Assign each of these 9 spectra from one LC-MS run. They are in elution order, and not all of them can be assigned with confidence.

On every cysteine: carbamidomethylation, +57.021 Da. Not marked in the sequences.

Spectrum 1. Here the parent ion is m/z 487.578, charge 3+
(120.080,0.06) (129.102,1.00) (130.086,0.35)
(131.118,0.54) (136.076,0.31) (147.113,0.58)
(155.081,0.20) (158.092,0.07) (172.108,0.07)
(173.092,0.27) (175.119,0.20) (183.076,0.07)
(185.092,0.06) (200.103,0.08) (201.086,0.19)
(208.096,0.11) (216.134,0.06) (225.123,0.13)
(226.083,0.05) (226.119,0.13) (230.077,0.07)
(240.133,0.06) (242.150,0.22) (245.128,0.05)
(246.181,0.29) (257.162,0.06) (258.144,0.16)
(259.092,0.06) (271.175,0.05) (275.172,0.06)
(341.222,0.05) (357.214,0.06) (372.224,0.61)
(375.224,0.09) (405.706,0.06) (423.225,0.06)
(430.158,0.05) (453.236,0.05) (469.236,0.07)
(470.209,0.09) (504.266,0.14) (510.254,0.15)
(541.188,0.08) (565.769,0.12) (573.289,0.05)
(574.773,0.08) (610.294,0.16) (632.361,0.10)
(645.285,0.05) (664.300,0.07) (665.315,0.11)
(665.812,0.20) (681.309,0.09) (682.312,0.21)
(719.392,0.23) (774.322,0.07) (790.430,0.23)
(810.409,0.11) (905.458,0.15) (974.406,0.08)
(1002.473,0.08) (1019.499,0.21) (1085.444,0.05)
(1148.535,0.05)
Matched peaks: 147.113: y1+; 246.181: y2+; 375.224: y3+; 504.266: y4+; 632.361: y5+; 719.392: y6+; 790.430: y7+; 905.458: y8+; 453.236: y8++; 1019.499: y9+; 510.254: y9++; 1148.535: y10+; 574.773: y10++; 610.294: y11++; 242.150: b2+; 129.102: y1-H2O+; 130.086: y1-NH3+; 357.214: y3-H2O+; 1002.473: y9-NH3+; 565.769: y10-H2O++; 665.315: y12-H2O++; 665.812: y12-NH3++; 225.123: b2-NH3+; 430.158: AEND internal
Suggested sequence: LQAENDASKEEVK [almost certain, 99%]
Modified residues: none; Theoretical neutral mass: 1459.7155 Da; Protein's organism: Mus musculus

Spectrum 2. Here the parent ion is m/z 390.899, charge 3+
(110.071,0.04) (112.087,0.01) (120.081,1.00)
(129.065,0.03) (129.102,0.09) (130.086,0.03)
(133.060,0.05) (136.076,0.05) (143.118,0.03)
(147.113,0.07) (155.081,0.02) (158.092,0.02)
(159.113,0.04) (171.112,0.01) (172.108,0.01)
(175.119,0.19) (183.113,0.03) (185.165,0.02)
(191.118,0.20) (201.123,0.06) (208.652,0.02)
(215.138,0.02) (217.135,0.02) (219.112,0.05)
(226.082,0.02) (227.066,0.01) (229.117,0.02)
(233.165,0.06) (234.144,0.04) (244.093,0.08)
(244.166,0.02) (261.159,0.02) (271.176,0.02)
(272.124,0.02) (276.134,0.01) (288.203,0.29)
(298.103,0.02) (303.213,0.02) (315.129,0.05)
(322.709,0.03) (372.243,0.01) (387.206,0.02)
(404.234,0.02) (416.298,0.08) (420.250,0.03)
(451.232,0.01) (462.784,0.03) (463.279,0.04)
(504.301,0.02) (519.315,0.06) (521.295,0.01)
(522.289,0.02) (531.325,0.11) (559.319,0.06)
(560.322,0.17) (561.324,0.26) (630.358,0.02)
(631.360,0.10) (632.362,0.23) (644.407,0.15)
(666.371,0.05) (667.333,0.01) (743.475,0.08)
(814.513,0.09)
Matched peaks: 175.119: y1+; 303.213: y2+; 416.298: y3+; 208.652: y3++; 531.325: y4+; 644.407: y5+; 322.709: y5++; 743.475: y6+; 372.243: y6++; 814.513: y7+; 229.117: b2+; 158.092: y1-NH3+; 462.784: y8-H2O++; 463.279: y8-NH3++; 201.123: a2+; 315.129: DQA internal; 112.087: imm(R-NH3)
Suggested sequence: LDQAVLDLKR [almost certain, 99%]
Modified residues: none; Theoretical neutral mass: 1169.6768 Da; Protein's organism: Mus musculus

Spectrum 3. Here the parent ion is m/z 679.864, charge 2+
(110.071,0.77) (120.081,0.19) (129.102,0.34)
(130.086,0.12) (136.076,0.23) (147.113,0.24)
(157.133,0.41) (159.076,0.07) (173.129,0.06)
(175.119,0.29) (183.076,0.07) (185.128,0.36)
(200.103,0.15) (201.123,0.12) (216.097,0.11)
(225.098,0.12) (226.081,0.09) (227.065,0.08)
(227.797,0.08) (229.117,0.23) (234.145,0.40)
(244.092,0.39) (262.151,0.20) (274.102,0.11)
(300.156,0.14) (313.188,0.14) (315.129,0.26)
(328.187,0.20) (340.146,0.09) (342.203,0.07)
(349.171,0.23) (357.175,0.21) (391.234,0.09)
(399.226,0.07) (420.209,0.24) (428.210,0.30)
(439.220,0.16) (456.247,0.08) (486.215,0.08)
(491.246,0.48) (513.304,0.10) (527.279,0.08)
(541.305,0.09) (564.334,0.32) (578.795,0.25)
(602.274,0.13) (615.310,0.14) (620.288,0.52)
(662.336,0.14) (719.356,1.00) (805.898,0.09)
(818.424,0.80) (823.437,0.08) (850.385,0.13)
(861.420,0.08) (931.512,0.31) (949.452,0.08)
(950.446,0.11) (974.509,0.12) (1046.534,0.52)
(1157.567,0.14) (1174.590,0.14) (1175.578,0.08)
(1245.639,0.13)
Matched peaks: 147.113: y1+; 234.145: y2+; 349.171: y3+; 420.209: y4+; 491.246: y5+; 620.288: y6+; 719.356: y7+; 818.424: y8+; 931.512: y9+; 1046.534: y10+; 1174.590: y11+; 1245.639: y12+; 185.128: b2+; 313.188: b3+; 428.210: b4+; 129.102: y1-H2O+; 130.086: y1-NH3+; 602.274: y6-H2O+; 1157.567: y11-NH3+; 578.795: y11-H2O++; 157.133: a2+; 200.103: AQ internal; 201.123: DL-CO internal; 216.097: QD-CO internal; 229.117: DL internal; 244.092: QD internal; 274.102: ADS internal; 300.156: VEA internal; 315.129: AQD internal; 328.187: DLV internal; 357.175: QDL internal; 399.226: VVEA internal; 456.247: QDLV internal
Suggested sequence: LAQDLVVEAADSK [almost certain, 99%]
Modified residues: none; Theoretical neutral mass: 1357.7089 Da; Protein's organism: Mus musculus

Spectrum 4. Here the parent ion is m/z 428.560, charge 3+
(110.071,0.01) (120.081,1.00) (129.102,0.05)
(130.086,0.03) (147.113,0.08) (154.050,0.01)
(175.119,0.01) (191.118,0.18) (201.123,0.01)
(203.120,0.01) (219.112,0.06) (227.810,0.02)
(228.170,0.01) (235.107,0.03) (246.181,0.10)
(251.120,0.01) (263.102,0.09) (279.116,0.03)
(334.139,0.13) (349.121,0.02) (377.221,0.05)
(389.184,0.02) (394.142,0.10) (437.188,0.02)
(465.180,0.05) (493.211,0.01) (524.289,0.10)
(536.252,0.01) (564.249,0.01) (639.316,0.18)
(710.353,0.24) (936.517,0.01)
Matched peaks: 147.113: y1+; 936.517: y8+; 201.123: b2+; 129.102: y1-H2O+; 130.086: y1-NH3+; 110.071: imm(H)
Suggested sequence: ISM(ox)PDVDLHIK [about even, 45%]; ISM(ox)PDVDLHLK [about even, 45%]
Leucine and isoleucine cannot be told apart here.
Looks chimeric with: FADFMVK (2+, m/z 429.21): 219.112: b2+; 246.181: y2+; 334.139: b3+; 377.221: y3+; 524.289: y4+; 639.316: y5+; 710.353: y6+

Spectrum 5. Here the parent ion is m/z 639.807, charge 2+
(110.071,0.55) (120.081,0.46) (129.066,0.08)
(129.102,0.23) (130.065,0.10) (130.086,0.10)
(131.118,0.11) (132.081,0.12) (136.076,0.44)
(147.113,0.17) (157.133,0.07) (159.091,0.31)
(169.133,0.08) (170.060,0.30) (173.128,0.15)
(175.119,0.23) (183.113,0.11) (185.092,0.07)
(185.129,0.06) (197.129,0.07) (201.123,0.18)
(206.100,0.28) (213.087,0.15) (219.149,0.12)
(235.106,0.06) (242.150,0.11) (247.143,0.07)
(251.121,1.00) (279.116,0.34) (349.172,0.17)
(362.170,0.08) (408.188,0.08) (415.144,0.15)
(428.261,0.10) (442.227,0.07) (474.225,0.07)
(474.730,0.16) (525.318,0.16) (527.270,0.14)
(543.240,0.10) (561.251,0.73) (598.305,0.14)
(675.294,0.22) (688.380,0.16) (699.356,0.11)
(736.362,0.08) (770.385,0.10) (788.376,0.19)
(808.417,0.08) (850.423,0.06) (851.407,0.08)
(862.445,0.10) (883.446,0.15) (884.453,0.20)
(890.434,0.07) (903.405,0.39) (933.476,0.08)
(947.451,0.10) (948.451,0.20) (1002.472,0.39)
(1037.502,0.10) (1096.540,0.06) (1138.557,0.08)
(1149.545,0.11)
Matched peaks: 147.113: y1+; 408.188: y3+; 947.451: y8+; 474.225: y8++; 201.123: b2+; 129.102: y1-H2O+; 130.086: y1-NH3+; 883.446: y8-CH4SO+; 442.227: y8-CH4SO++; 183.113: b2-H2O+; 173.128: a2+
Suggested sequence: ISMPDVDLNM(ox)K [highly likely, 90%]
Modified residues: oxidation on M10; Theoretical neutral mass: 1277.5996 Da; Protein's organism: Mus musculus

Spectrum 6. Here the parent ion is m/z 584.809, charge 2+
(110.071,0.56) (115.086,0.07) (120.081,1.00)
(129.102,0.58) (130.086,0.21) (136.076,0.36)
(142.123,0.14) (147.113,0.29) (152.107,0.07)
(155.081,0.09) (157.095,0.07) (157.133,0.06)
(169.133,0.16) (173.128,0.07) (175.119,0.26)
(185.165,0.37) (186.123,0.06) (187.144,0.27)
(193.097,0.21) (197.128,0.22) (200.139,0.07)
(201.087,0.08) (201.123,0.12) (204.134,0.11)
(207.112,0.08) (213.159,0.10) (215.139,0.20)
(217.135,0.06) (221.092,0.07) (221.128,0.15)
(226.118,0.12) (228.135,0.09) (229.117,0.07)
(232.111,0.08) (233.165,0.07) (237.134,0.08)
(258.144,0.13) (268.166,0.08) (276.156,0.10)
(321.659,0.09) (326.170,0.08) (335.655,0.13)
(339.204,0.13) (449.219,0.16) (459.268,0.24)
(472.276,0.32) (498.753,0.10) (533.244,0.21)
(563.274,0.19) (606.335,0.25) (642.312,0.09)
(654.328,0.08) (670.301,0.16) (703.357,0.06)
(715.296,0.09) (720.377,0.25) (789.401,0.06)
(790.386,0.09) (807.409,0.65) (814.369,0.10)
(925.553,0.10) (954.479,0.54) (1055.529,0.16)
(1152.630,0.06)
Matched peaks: 175.119: y1+; 459.268: y4+; 606.335: y5+; 720.377: y6+; 807.409: y7+; 954.479: y8+; 1055.529: y9+; 215.139: b2+; 703.357: y6-NH3+; 789.401: y7-H2O+; 790.386: y7-NH3+; 197.128: b2-H2O+; 187.144: a2+; 120.081: imm(F)
Suggested sequence: LTFSNFGNLR [almost certain, 99%]
Modified residues: none; Theoretical neutral mass: 1167.6037 Da; Protein's organism: Mus musculus

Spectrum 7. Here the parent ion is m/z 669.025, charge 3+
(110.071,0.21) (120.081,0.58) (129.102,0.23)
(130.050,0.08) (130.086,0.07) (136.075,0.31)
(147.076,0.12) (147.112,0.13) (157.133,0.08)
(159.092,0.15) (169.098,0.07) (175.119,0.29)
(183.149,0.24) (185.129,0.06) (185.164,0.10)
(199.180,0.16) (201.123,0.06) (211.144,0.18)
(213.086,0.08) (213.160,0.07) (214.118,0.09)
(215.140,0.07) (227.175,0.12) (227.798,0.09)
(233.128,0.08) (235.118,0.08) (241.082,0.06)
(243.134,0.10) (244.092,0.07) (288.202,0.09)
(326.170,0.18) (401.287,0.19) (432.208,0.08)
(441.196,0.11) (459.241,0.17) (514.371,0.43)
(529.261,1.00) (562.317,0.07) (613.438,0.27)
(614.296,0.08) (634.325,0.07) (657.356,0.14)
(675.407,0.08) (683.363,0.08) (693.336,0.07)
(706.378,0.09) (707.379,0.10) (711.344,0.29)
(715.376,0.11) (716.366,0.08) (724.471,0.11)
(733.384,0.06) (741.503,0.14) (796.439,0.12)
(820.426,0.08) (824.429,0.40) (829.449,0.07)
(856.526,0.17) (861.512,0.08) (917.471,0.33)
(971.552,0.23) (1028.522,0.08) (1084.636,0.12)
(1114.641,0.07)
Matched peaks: 147.076: y1+; 432.208: y4+; 529.261: y5+; 657.356: y6+; 820.426: y7+; 917.471: y8+; 459.241: y8++; 214.118: b2+; 733.384: b7+; 130.050: y1-NH3+; 715.376: b7-H2O+; 716.366: b7-NH3+; 829.449: b8-NH3+; 120.081: imm(F); 136.075: imm(Y)
Suggested sequence: VNTFSALLLEPYKPPSTQ [highly likely, 90%]
Modified residues: none; Theoretical neutral mass: 2004.0568 Da; Protein's organism: Mus musculus

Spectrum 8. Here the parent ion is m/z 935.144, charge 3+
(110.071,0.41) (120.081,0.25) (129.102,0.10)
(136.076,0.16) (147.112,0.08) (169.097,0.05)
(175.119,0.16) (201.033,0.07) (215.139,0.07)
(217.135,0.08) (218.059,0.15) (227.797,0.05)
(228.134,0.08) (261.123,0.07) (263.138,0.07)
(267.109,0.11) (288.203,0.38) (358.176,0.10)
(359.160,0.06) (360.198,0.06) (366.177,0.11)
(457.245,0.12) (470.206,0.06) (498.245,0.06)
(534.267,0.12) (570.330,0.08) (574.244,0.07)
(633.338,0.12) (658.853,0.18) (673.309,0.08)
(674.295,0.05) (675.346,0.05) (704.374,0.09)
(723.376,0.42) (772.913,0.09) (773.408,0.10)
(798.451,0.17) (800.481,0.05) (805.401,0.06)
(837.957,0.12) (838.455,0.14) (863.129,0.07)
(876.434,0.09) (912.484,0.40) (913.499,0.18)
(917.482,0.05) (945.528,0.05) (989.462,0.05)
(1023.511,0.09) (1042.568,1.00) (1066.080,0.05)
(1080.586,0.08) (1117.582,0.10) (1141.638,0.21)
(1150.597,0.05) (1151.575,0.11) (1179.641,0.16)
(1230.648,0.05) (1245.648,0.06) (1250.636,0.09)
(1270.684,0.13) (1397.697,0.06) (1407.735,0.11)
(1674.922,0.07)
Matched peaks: 175.119: y1+; 288.203: y2+; 798.451: y7+; 945.528: y8+; 1042.568: y9+; 1141.638: y10+; 1270.684: y11+; 1407.735: y12+; 704.374: y12++; 1674.922: y15+; 837.957: y15++; 218.059: b2+; 674.295: b6+; 169.097: PA internal; 228.134: IN internal; 261.123: PY internal; 263.138: YV internal; 267.109: HE internal; 358.176: PPY internal; 366.177: VHE internal; 457.245: PPYV internal; 534.267: PAVHE internal; 570.330: PPYVI internal; 633.338: PAVHEV internal; 110.071: imm(H); 120.081: imm(F); 136.076: imm(Y); 838.455: y15++ iso1
Suggested sequence: GCPPYVINLDPAVHEVPFPANIDIR [highly likely, 90%]
Modified residues: only the fixed ones; Theoretical neutral mass: 2802.4163 Da; Protein's organism: Mus musculus

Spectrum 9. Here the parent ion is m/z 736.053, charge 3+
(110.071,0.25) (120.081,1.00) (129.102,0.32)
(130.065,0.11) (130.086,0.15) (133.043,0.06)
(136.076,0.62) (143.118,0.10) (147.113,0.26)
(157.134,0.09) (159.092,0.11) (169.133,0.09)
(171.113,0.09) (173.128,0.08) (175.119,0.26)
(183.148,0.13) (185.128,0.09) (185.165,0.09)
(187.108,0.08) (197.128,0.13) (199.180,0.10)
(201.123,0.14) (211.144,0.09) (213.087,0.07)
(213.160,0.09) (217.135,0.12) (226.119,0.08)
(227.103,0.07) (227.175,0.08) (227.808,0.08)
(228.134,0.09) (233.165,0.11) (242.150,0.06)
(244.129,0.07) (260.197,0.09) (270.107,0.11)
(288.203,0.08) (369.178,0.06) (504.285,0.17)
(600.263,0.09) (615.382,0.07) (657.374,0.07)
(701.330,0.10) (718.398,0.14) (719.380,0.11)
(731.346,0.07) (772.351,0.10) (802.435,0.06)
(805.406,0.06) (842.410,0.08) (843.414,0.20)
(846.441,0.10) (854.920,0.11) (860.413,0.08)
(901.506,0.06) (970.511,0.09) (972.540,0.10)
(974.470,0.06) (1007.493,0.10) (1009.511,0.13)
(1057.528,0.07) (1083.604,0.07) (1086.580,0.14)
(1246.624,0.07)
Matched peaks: 147.113: y1+; 260.197: y2+; 615.382: y5+; 972.540: y8+; 1086.580: y9+; 244.129: b2+; 504.285: b4+; 860.413: b8+; 1007.493: b9+; 129.102: y1-H2O+; 130.086: y1-NH3+; 843.414: y15-NH3++; 226.119: b2-H2O+; 227.103: b2-NH3+; 842.410: b8-H2O+; 270.107: PGD internal; 120.081: imm(F)
Suggested sequence: DKFLPGDSFLNEDLNQLIK [almost certain, 99%]
Modified residues: none; Theoretical neutral mass: 2205.1317 Da; Protein's organism: Mus musculus

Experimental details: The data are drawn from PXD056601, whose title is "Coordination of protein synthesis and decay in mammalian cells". The biological source of the sample is Mus musculus. For digestion, trypsin was used. Fragmentation was carried out by HCD, with Orbitrap Exploris 480 as the instrument.